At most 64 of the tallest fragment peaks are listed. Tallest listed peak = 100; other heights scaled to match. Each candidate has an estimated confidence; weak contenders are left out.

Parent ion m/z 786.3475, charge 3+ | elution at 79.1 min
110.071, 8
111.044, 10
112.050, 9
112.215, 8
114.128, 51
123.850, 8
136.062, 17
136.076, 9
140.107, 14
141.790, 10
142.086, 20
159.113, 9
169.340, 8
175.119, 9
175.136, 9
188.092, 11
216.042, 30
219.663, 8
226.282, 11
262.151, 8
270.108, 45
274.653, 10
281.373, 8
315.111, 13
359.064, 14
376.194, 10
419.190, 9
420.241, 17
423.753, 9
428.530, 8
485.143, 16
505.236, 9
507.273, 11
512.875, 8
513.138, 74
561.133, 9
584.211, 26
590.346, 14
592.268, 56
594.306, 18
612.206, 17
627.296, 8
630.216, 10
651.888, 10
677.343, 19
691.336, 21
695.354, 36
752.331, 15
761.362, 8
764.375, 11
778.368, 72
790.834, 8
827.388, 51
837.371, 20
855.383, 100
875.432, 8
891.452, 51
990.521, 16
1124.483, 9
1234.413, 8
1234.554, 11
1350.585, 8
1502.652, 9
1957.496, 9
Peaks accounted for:
855.38: b5
513.14: PGDY[Phospho] internal
778.37: y7
592.27: y5
827.39: a5
891.45: y8
270.11: PGD internal
695.35: b4
216.04: immonium Y(ph)
691.34: y6
837.37: b5-18
677.34: b4-18
594.31: b3
420.24: b1
612.21: PGDY[Phospho]V internal
990.52: y9
359.06: DY[Phospho] internal
315.11: C[Carbamidomethyl]PG internal
507.27: b2
376.19: y3
1502.65: y13
175.12: y1
136.08: immonium Y
505.24: y4
1124.48: b8
262.15: y2
Putative peptide: [TMTpro]-DSSTC[Carbamidomethyl]PGDY[Phospho]VLSVSENSR - confident
Modified residues: a TMTpro tag on the N-terminus, carbamidomethylation on C5 and phosphorylation on Y9
Elemental formula: C87[13C]7H151N24[15N]2O40PS
Calculated monoisotopic mass: 2356.0215 Da
Precursor mass error: -0.3 ppm
Explained intensity: 63%
Protein: Crk-like protein (CRKL, P46109)
Protein's organism: Homo sapiens
Measured neutral mass: 2356.021 Da
Residues the ladder does not order: P6-D8

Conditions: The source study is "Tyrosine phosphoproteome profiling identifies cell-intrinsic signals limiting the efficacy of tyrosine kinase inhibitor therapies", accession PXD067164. The material is from Homo sapiens. Sample conditions: material: cultured cancer cells; medium: RPMI-1640 with 10% FBS; extract: phosphotyrosine peptide immunoprecipitation then Fe-NTA enrichment. Proteins were cut into peptides with trypsin. MS/MS on Orbitrap Exploris 480, fragmentation by HCD.